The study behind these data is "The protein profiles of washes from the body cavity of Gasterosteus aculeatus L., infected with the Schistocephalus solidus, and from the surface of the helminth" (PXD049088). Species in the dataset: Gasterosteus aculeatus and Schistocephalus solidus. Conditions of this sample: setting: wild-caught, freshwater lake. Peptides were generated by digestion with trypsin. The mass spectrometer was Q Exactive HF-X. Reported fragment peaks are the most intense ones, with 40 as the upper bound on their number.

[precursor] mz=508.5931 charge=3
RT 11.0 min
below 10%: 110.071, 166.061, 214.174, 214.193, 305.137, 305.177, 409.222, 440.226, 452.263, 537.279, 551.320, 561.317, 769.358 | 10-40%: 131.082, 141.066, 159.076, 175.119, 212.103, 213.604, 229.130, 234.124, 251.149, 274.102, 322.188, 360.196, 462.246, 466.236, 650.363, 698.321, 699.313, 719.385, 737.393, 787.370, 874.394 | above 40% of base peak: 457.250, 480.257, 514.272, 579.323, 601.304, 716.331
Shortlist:
1. LHASAVASADSGPNAR [0.90]
Modifications: none
Molecular formula: C62H102N22O23
Precursor mass error: +5.7 ppm
Share of listed intensity explained: 90%
Backbone bonds with an ion: 13 of 15
From protein: Apolipoprotein A-II (A0AAQ4Q1C4)
Residues: 115-130
Stretches of unproven order: L1-H2, N14-A15
Assigned peaks: 175.119 -> y1 | 360.196 -> y3 | 457.250 -> y4 | 229.130 -> y4 2+ | 514.272 -> y5 | 601.304 -> y6 | 716.331 -> y7 | 787.370 -> y8 | 874.394 -> y9 | 251.149 -> b2 | 322.188 -> b3 | 409.222 -> b4 | 480.257 -> b5 | 579.323 -> b6 | 650.363 -> b7 | 737.393 -> b8 | 440.226 -> y4-NH3 | 698.321 -> y7-H2O | 699.313 -> y7-NH3 | 769.358 -> y8-H2O | 462.246 -> b5-H2O | 561.317 -> b6-H2O | 719.385 -> b8-H2O | 452.263 -> a5 | 131.082 -> int(AS-CO) | 141.066 -> int(AS-H2O) | 159.076 -> int(AS) | 212.103 -> int(PN) | 274.102 -> int(SAD) | 110.071 -> imm. H